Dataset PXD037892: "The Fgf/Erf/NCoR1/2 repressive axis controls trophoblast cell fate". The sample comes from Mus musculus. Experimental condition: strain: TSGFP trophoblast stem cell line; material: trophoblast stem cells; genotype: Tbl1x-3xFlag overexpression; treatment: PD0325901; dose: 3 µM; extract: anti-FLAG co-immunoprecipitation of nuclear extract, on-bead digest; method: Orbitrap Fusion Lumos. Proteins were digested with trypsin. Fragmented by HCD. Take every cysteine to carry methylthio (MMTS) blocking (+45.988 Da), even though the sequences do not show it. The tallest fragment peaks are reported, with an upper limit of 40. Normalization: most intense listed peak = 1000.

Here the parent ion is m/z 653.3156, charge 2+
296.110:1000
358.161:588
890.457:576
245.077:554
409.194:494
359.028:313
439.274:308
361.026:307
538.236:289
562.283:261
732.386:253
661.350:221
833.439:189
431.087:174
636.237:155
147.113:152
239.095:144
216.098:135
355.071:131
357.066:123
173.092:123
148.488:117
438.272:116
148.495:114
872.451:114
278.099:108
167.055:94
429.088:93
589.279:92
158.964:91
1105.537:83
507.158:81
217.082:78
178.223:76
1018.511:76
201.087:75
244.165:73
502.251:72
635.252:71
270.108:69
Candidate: EASQGTAVSSSGPK (99%)
Precursor error: -3.2 ppm
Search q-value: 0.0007
Protein's organism: Mus musculus
Peaks accounted for: y(1) (147.11), a(2) (173.09), b(2) (201.09), y(2) (244.17), b(3)-18 (270.11), y(6) (562.28), y(7) (661.35), y(8) (732.39), y(9) (833.44), y(10)-18 (872.45), y(10) (890.46), y(11) (1018.51), y(12) (1105.54)